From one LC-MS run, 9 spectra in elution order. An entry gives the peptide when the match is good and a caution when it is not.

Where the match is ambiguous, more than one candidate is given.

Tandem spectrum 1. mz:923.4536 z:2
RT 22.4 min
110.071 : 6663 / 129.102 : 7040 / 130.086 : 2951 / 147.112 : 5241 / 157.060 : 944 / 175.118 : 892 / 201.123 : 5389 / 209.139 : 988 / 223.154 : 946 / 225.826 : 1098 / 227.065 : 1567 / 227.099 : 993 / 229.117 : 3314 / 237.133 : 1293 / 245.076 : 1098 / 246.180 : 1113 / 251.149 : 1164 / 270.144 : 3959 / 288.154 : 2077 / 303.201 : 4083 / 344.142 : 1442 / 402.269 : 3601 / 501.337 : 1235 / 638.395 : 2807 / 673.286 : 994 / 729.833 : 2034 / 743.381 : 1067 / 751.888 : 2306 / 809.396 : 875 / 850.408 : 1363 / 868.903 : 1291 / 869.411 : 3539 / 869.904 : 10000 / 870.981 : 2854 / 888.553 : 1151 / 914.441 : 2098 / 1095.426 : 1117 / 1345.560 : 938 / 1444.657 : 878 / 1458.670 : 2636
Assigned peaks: y1 +K (147.11) | y2 +V (246.18) | y3 +G (303.20) | y4 +V (402.27) | y5 +V (501.34) | y6 +H (638.40) | y8 +HI (888.55) | y15++ (751.89) | y16++ +D (809.40) | b2 +VE (229.12) | b3 +D (344.14) | b11 (1095.43) | b13 +IH (1345.56) | b13++ (673.29) | b14 +V (1444.66) | b17++ +VGV (850.41) | y1-H2O (129.10) | y1-NH3 (130.09) | y15-NH3++ (743.38) | a2 (201.12) | precursor-H2O++ (914.44) | HV-CO internal (209.14) | HI-CO internal (223.15) | ED-H2O internal (227.07) | HV internal (237.13) | ED internal (245.08) | HI internal (251.15) | imm(H) (110.07)
Rank 1: VEDSSSN[-17.0265]GQAHIHVVGVK [about even, 50%]; VEDSSSNGQ[-17.0265]AHIHVVGVK [less likely, 20%]
These differ only in where the modification sits.

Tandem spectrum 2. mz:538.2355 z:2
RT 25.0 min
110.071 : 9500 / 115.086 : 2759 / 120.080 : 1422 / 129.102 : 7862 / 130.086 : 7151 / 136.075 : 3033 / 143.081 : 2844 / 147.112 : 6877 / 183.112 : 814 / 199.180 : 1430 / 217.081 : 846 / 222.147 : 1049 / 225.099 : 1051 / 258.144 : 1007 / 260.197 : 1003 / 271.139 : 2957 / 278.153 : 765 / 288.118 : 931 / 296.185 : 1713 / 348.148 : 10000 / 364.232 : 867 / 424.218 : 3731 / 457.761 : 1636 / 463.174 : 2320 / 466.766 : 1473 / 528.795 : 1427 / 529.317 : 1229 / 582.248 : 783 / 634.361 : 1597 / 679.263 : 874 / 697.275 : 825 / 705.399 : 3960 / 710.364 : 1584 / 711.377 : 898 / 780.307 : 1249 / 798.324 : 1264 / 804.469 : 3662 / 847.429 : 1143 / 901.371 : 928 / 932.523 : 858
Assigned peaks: y1 +K (147.11) | y2 +M (278.15) | b4 (463.17) | b6 +FS (697.28) | b7 +T (798.32) | y1-H2O (129.10) | y1-NH3 (130.09) | b3-H2O (348.15) | b6-H2O (679.26) | b7-H2O (780.31) | imm(H) (110.07) | imm(F) (120.08)
Rank 1: HPMD[-18.0106]FSTMK [more likely than not, 75%]; HPMDFS[-18.0106]TMK [less likely, 5%]
These differ only in where the modification sits.

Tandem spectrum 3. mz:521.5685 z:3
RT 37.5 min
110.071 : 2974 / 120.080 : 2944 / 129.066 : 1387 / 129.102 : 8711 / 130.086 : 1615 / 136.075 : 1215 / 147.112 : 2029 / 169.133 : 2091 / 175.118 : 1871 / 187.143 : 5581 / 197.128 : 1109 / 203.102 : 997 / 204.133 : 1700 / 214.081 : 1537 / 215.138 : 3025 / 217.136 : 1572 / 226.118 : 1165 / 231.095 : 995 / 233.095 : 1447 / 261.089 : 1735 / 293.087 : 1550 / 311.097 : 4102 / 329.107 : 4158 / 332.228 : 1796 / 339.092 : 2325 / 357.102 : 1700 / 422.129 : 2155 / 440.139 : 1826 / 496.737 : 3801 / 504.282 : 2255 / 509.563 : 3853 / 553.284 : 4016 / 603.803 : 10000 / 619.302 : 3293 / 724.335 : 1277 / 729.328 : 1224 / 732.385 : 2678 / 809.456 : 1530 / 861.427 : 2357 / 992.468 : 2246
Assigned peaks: y1 +K (147.11) | y2 +G (204.13) | y3 +K (332.23) | y6 +DGD (619.30) | y7 +I (732.39) | y8 +E (861.43) | y9 +M (992.47) | y9++ (496.74) | y10++ +L (553.28) | y11++ +T (603.80) | y14++ +D[-18.0106]GS (724.34) | b4 (357.10) | y1-H2O (129.10) | y1-NH3 (130.09) | b4-H2O (339.09) | b5-H2O (440.14) | a4 (329.11) | TL-CO internal (187.14) | TL-H2O internal (197.13) | TL internal (215.14) | ME-CO internal (233.10) | ME internal (261.09)
Rank 1: DD[-18.0106]GSTLMEIDGDKGK [about even, 45%]; DDGS[-18.0106]TLMEIDGDKGK [less likely, 30%]; D[-18.0106]DGSTLMEIDGDKGK [less likely, 10%]
These differ only in where the modification sits.

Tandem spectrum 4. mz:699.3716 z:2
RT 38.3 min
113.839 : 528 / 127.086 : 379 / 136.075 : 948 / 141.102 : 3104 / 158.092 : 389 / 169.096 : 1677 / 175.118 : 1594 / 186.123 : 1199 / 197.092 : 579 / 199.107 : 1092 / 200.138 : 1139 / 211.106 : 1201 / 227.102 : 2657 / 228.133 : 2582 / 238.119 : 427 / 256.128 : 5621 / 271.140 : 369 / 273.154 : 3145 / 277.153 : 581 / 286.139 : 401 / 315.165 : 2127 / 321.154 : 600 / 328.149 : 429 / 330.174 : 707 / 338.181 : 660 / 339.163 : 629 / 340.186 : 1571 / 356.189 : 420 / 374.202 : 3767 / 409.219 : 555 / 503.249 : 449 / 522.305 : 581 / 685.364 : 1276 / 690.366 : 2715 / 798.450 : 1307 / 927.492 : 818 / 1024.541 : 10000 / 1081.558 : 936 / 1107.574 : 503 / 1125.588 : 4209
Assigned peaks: y1 +R (175.12) | y2 +Y (338.18) | y3 +A (409.22) | y4 +L (522.31) | y5 +Y (685.36) | y6 +I (798.45) | y7 +E (927.49) | y8 +P (1024.54) | y9 +T (1125.59) | b2 +[+57.0215]-SK (273.15) | b3 +T (374.20) | y1-NH3 (158.09) | y2-NH3 (321.15) | y9-H2O (1107.57) | b2-NH3 (256.13) | b3-H2O (356.19) | precursor-H2O++ (690.37) | TP internal (199.11) | PE internal (227.10) | IY internal (277.15) | TPE internal (328.15) | PEI internal (340.19) | PEIY internal (503.25) | imm(Y) (136.08)
Rank 1: [+57.0215]-SKTPEIYLAYR [about even, 45%]; SK[+57.0215]TPEIYLAYR [less likely, 30%]
These differ only in where the modification sits.

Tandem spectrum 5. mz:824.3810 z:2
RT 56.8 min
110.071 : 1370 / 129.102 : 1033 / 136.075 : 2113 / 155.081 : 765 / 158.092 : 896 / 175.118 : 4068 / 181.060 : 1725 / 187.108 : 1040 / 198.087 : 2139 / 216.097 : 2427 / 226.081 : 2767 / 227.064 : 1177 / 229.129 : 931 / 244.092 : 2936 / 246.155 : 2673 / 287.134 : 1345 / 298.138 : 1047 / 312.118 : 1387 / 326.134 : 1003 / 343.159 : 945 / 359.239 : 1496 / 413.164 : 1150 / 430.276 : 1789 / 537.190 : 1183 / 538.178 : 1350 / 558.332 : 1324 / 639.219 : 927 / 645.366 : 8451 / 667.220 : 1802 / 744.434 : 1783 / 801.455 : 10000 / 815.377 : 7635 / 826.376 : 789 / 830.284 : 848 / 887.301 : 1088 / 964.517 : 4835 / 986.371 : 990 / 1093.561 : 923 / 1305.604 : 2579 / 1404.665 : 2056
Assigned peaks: y1 +R (175.12) | y2 +A (246.16) | y3 +L (359.24) | y4 +A (430.28) | y5 +Q (558.33) | y6 +S (645.37) | y7 +V (744.43) | y8 +G (801.46) | y9 +Y (964.52) | y10 +E (1093.56) | y12 +D[-18.0106]D (1305.60) | y13 +V (1404.67) | b2 +QD (244.09) | b3 +V (343.16) | y1-NH3 (158.09) | y2-NH3 (229.13) | b2-H2O (226.08) | b2-NH3 (227.06) | b3-NH3 (326.13) | b5-H2O (537.19) | b5-NH3 (538.18) | b6-NH3 (667.22) | b7-NH3 (830.28) | b8-NH3 (887.30) | b9-NH3 (986.37) | a2 (216.10) | precursor-H2O++ (815.38) | VS internal (187.11) | SQA internal (287.13) | DVD[-18.0106] internal (312.12) | imm(Y) (136.08)
Rank 1: QDVD[-18.0106]DEYGVSQALAR [about even, 45%]; QDVDD[-18.0106]EYGVSQALAR [about even, 45%]
These differ only in where the modification sits.

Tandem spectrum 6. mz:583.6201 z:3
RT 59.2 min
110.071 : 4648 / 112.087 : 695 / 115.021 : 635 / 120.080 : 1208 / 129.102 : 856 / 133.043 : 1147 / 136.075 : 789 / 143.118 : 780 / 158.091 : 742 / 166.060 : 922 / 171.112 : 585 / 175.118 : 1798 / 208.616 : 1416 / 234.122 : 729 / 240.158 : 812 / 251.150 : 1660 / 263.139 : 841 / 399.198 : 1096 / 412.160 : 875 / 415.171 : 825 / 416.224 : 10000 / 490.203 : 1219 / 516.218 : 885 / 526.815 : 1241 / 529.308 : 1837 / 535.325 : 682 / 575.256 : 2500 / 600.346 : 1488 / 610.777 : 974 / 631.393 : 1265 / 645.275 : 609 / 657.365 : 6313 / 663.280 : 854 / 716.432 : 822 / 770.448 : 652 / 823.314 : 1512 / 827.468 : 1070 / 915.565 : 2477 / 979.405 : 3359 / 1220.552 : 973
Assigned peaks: y1 +R (175.12) | y4 +PSG (416.22) | y4++ (208.62) | y5 +I (529.31) | y6 +A (600.35) | y7 +G (657.37) | y8 +L (770.45) | y9 +G (827.47) | b3 +[+57.0215]-GYH (415.17) | b4 +T (516.22) | b5 +F (663.28) | b6 +C[+57.0215] (823.31) | b6++ (412.16) | b8 +VG (979.41) | b8++ (490.20) | b10++ +LG (575.26) | b11 +A (1220.55) | b11++ (610.78) | y1-NH3 (158.09) | y4-NH3 (399.20) | b5-H2O (645.28) | GL-CO internal (143.12) | GL internal (171.11) | imm(H) (110.07) | imm(R-NH3) (112.09) | imm(F) (120.08) | imm(C(cam)) (133.04) | imm(Y) (136.08)
Rank 1: [+57.0215]-GYHTFC[+57.0215]VGLGAIPSGR [about even, 50%]; GYH[+57.0215]TFC[+57.0215]VGLGAIPSGR [less likely, 25%]
These differ only in where the modification sits.

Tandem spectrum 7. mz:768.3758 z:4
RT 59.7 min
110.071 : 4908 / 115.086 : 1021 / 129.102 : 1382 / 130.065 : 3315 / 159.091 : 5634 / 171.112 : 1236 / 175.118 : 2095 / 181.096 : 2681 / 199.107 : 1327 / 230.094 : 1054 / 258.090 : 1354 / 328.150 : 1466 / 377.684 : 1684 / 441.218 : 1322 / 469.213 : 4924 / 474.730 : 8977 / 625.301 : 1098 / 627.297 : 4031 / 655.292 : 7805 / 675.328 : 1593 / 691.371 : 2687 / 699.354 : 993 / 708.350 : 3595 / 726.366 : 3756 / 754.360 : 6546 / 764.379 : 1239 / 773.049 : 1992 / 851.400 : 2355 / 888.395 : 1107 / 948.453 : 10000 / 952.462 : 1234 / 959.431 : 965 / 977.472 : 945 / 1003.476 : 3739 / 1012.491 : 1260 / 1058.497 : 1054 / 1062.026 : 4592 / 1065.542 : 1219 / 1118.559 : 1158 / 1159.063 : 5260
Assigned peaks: y1 +R (175.12) | y6 (691.37) | y8 +PC[+57.0215] (948.45) | y8++ (474.73) | y10 +AV (1118.56) | y18++ (1003.48) | y21++ +PTL (1159.06) | y21+++ (773.05) | b4 (469.21) | b5 +W (655.29) | b5++ (328.15) | b6 +V (754.36) | b6++ (377.68) | b8 +PT (952.46) | b9 +L (1065.54) | b18++ (1012.49) | b18+++ (675.33) | b19++ +V (1062.03) | b19+++ (708.35) | a4 (441.22) | a5 (627.30) | a6 (726.37) | AV internal (171.11) | PT-H2O internal (181.10) | PT internal (199.11) | PC[+57.0215]-CO internal (230.09) | PC[+57.0215] internal (258.09) | imm(H) (110.07) | imm(W) (159.09)
Rank 1: RN[-17.0265]SQWVPTLPNSSHHLDAVPC[+57.0215]STTINR [less likely, 30%]; RNSQ[-17.0265]WVPTLPNSSHHLDAVPC[+57.0215]STTINR [less likely, 10%]
These differ only in where the modification sits.

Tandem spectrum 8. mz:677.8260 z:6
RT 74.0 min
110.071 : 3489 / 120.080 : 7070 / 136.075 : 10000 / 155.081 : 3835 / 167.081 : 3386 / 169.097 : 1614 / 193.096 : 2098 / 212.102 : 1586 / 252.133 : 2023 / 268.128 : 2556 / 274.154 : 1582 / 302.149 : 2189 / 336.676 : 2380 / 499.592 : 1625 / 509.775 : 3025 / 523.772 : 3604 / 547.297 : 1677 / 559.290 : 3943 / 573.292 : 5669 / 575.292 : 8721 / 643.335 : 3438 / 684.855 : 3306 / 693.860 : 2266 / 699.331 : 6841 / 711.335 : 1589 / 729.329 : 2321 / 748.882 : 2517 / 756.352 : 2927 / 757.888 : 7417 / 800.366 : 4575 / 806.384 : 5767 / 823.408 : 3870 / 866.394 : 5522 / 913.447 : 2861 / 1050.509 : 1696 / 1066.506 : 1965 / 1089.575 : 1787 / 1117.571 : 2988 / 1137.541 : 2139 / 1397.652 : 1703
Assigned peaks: y5 (729.33) | y6 +A (800.37) | y7 +L (913.45) | y8 +H (1050.51) | y9 +S (1137.54) | y11 +PY (1397.65) | y11++ (699.33) | y12++ +N (756.35) | y14++ +GY (866.39) | y18++ (1066.51) | y18+++ (711.34) | y21+++ +PST (806.38) | b5 (575.29) | b6++ +P (336.68) | b10++ (523.77) | b11 +A (1117.57) | b11++ (559.29) | b13++ +PA (643.34) | b14++ +T (693.86) | b15++ +Q (757.89) | b16++ +M (823.41) | b14-H2O++ (684.86) | b15-H2O++ (748.88) | a5 (547.30) | a11 (1089.58) | PG internal (155.08) | AP internal (169.10) | NP internal (212.10) | T[-18.0106]PA internal (252.13) | PGF internal (302.15) | imm(H) (110.07) | imm(F) (120.08) | imm(Y) (136.08)
Rank 1: RPSYAPPPT[-18.0106]PAPATQMPSTPGFVGYNPYSHLAYNNYR [less likely, 35%]

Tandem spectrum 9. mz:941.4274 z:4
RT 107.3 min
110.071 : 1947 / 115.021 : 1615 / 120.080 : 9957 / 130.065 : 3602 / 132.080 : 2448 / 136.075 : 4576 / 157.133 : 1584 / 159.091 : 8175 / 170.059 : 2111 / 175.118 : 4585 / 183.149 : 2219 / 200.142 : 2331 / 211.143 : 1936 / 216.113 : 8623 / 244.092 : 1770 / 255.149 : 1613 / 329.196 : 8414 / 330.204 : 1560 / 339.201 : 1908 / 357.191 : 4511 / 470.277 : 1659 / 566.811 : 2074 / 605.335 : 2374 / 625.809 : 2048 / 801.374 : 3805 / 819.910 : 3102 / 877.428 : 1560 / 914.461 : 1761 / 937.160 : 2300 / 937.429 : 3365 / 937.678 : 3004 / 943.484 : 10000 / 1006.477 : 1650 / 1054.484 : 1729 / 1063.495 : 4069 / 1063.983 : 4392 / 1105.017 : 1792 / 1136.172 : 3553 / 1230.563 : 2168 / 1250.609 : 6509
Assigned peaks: y1 +R (175.12) | y5 (605.34) | y9++ (566.81) | y13++ (819.91) | y14++ +D (877.43) | y16++ +EE (1006.48) | y17++ +N (1063.50) | y27+++ (1136.17) | b2 +[+57.0215]-WI (357.19) | b3 +L (470.28) | b6 +DTD (801.37) | b7 +I (914.46) | y17-H2O++ (1054.48) | a1 (216.11) | a2 (329.20) | precursor-NH3++++ (937.16) | NE internal (244.09) | imm(F) (120.08) | imm(Y) (136.08) | imm(W) (159.09)
Rank 1: [+57.0215]-WILDTDIFNEWM[+15.9949]NEEDYEVDENRKPVSFR [less likely, 35%]

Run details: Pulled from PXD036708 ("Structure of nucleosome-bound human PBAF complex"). Source organism: Homo sapiens. The sample: strain: Expi293F; material: purified recombinant PBAF complex bound to acetylated nucleosome; treatment: DSS cross-linking with ADP-BeF3. The peptides come from proteins digested with trypsin. Instrument and fragmentation method: Q Exactive, HCD.